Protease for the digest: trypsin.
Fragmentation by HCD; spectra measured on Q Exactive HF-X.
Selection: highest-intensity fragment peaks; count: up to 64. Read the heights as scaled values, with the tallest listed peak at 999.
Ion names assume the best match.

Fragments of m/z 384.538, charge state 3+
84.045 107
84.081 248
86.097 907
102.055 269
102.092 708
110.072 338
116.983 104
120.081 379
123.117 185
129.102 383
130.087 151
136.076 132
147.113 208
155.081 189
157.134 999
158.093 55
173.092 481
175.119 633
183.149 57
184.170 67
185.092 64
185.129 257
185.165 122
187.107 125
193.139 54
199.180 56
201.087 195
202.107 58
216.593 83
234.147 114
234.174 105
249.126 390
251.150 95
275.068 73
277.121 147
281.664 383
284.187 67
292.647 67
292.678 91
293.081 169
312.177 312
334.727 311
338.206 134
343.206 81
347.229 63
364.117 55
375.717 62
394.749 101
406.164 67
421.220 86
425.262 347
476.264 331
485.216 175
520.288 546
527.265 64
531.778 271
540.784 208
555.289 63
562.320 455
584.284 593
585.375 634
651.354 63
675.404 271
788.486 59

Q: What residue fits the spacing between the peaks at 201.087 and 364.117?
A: Subtraction gives 163.030, which matches the residue mass of methionine (M) with dioxidation (163.030).

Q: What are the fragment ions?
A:
| m/z | ion |
|---|---|
| 84.045 | E-H2O immonium |
| 86.097 | L/I immonium |
| 102.055 | E immonium |
| 110.072 | H immonium |
| 158.093 | y1-NH3 |
| 173.092 | a2 |
| 175.119 | y1 |
| 201.087 | b2 |
| 281.664 | y4++ |
| 312.177 | y2 |
| 338.206 | y5++ |
| 364.117 | b3 |
| 394.749 | y6++ |
| 406.164 | internal-EM(+31.99)I |
| 425.262 | y3 |
| 476.264 | y7++ |
| 527.265 | internal-M(+31.99)ILH |
| 531.778 | y8-H2O++ |
| 540.784 | y8++ |
| 562.320 | y4 |
| 675.404 | y5 |
| 788.486 | y6 |

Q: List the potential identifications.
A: AEM(+31.99)ILHLHR (high)

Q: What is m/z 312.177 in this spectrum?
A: That's y2 at m/z 312.177, in other words the last 2 residues (HR), charge 1+.

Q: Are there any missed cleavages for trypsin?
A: Count: 0.

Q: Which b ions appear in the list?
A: b2 and b3.